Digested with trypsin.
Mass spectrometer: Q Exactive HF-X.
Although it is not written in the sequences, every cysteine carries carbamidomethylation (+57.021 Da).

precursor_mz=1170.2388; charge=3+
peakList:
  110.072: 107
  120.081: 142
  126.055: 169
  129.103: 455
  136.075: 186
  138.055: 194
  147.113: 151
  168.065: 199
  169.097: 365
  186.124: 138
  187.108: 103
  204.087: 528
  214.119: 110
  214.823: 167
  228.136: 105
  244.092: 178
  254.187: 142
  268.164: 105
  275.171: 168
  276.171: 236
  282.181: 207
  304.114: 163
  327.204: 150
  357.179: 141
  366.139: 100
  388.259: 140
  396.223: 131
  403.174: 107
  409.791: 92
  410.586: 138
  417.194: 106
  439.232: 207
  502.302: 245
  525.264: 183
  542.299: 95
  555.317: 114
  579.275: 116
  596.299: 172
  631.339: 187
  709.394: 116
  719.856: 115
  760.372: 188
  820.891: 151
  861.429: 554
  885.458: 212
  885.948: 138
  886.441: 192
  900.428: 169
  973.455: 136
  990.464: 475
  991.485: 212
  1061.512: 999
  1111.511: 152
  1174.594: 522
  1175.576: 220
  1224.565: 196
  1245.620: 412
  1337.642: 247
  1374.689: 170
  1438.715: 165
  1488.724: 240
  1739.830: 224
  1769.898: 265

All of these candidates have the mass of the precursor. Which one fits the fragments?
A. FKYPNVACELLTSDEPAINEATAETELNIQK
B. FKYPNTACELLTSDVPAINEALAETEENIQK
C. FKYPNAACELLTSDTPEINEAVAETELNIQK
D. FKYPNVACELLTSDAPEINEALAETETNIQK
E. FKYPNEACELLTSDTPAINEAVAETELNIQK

B, i.e. FKYPNTACELLTSDVPAINEALAETEENIQK.

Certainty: 99%
Marked peaks: 147.113 -> y1+ | 275.171 -> y2+ | 388.259 -> y3+ | 502.302 -> y4+ | 631.339 -> y5+ | 760.372 -> y6+ | 861.429 -> y7+ | 990.464 -> y8+ | 1061.512 -> y9+ | 1174.594 -> y10+ | 1245.620 -> y11+ | 1374.689 -> y12+ | 1488.724 -> y13+ | 1769.898 -> y16+ | 885.458 -> y16++ | 276.171 -> b2+ | 439.232 -> b3+ | 1224.565 -> b10+ | 1337.642 -> b11+ | 1438.715 -> b12+ | 719.856 -> b12++ | 820.891 -> b14++ | 1739.830 -> b15+ | 129.103 -> y1-H2O+ | 973.455 -> y8-NH3+ | 169.097 -> internal PA | 228.136 -> internal IN | 244.092 -> internal NE | 268.164 -> internal VPA | 282.181 -> internal PAI | 304.114 -> internal TSD | 357.179 -> internal INE | 396.223 -> internal PAIN | 525.264 -> internal PAINE | 120.081 -> imm. F | 136.075 -> imm. Y